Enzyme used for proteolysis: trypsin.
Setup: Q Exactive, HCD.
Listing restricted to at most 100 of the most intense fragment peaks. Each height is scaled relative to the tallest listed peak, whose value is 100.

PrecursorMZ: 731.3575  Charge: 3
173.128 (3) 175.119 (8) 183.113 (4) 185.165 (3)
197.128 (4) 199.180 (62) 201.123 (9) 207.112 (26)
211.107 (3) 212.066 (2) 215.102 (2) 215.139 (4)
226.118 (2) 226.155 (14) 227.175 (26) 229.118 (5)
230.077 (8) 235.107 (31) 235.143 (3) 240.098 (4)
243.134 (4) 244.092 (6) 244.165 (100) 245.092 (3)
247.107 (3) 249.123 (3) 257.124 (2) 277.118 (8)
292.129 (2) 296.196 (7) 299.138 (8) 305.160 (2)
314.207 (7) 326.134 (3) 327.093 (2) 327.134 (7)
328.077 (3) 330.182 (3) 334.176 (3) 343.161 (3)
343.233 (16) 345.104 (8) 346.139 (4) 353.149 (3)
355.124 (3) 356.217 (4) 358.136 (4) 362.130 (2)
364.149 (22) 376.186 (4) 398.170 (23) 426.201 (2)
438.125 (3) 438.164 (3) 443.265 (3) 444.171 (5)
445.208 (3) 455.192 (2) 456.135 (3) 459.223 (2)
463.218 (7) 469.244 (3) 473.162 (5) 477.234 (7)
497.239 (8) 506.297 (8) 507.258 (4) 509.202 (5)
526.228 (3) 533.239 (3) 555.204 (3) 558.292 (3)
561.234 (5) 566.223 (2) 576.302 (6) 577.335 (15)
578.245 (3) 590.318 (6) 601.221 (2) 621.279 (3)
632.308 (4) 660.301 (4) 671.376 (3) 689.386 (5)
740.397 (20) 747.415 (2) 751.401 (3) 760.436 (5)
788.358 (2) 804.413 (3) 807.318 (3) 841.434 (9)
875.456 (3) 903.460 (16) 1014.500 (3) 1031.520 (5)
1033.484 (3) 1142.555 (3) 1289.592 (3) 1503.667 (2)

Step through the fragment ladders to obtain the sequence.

The precursor sits at m/z 731.3575 with charge 3+, so the neutral mass is 2191.051 Da.

Reading the y ions from the C-terminus, with water plus a proton (19.018) as the start:
y2 244.165: +225.147 = a gap that fits K + P (order open)
y3 343.233: +99.068 = V
y4 506.297: +163.064 = Y
y5 577.335: +71.038 = A
y6 740.397: +163.062 = Y
y7 903.460: +163.063 = Y
y8 1031.520: +128.060 = Q
y? 1503.667: +472.147 = a stretch of undetermined residues
MH+ minus the last y ion: 688.39 = a stretch of undetermined residues

b ions read from the N-terminal end; the starting point is a proton (1.007):
b2 227.175: +226.168 = possibly L/I + L/I
b3 314.207: +87.032 = S
b5 590.318: +276.111 = a gap that fits E + F (order open)
b6 689.386: +99.068 = V
b7 804.413: +115.027 = D
b9 1033.484: +229.071 = a gap that fits D + N (order open)
b11 1289.592: +256.108 = possibly Q + Q

The complement of y 1031.520 lies 128.06 from b 1033.484: Q

These steps get as far as <226.168>S<276.111>VD<229.071>QQYYAYV<225.147>, leaving the gaps open.

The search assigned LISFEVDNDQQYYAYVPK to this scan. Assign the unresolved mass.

The gap of 226.168 is LI, calculated 226.168.
The gap of 276.111 is FE, calculated 276.111.
The gap of 229.071 is ND, calculated 229.070.
The gap of 225.147 is PK, calculated 225.148.
Calculated mass 2191.047 Da; observed 2191.051 Da.

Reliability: 0.99
Peak identities: y2 at 244.17, y3 at 343.23, y4 at 506.30, y5 at 577.34, y6 at 740.40, y7 at 903.46, y8 at 1031.52, y12 at 1503.67, b2 at 227.18, b3 at 314.21, b5 at 590.32, b6 at 689.39, b7 at 804.41, b9 at 1033.48, b11 at 1289.59, y2-18 at 226.16, y8-17 at 1014.50, y9-17 at 1142.56, b3-18 at 296.20, b4-18 at 443.27, b6-18 at 671.38, a2 at 199.18, int. IS-28 at 173.13, int. IS-18 at 183.11, int. VP at 197.13, int. IS at 201.12, int. SF-28 at 207.11, int. EV-18 at 211.11, int. VD at 215.10, int. EV at 229.12, int. DN at 230.08, int. SF at 235.11, int. DQ at 244.09, int. FE-28 at 249.12, int. QQ at 257.12, int. FE at 277.12, int. QY at 292.13, int. YY-28 at 299.14, int. YY at 327.13, int. AYV at 334.18, int. DND at 345.10, int. SFE-18 at 346.14, int. NDQ at 358.14, int. SFE at 364.15, int. FEV at 376.19, int. YYA at 398.17, int. VDND at 444.17, int. QYY at 455.19, int. SFEV at 463.22, int. DNDQ at 473.16, int. ISFE at 477.23, int. YAYV at 497.24, int. QYYA at 526.23, int. YYAY at 561.23